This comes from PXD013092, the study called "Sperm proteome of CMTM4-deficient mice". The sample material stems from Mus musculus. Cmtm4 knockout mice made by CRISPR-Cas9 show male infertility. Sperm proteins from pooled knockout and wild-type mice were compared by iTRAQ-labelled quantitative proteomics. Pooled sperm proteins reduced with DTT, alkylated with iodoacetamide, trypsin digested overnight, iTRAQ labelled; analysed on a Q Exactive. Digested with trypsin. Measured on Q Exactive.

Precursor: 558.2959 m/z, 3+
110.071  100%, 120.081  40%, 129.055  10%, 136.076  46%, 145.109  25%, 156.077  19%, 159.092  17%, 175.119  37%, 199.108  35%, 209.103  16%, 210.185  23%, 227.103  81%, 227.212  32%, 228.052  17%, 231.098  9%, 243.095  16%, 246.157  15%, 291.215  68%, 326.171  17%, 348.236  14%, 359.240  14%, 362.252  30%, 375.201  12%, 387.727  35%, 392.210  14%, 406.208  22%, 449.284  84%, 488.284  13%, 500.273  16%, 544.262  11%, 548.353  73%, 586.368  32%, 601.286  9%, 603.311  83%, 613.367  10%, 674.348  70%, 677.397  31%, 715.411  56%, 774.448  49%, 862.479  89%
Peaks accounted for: 175.12 -> y_1 +R, 359.24 -> y_3 +LA, 586.37 -> y_5 +NL, 715.41 -> y_6 +E, 862.48 -> y_7 +F, 500.27 -> y_8(2+) +H, 246.16 -> b_1 +(+144.10)-T, 375.20 -> b_2 +E, 488.28 -> b_3 +L, 603.31 -> b_4 +D, 674.35 -> b_5 +A, 406.21 -> b_6(2+) +H, 544.26 -> b_8(2+) +FE, 601.29 -> b_9(2+) +N, 209.10 -> int(AH), 110.07 -> immonium H, 120.08 -> immonium F, 145.11 -> intact tag
Candidate: (+144.10)-TELDAHFENLLAR
Confidence: 99%
Modified residues: an iTRAQ 4-plex tag on the N-terminus | Molecular formula: C71[13C]3H117N20[15N]O23 | Theoretical neutral mass: 1671.8702 Da | Precursor mass error: -2.6 ppm | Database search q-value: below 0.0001 | Protein: Endophilin-B2 (Sh3glb2, Q8R3V5) | Position in protein: 33-45 | Neutral mass: 1671.866 Da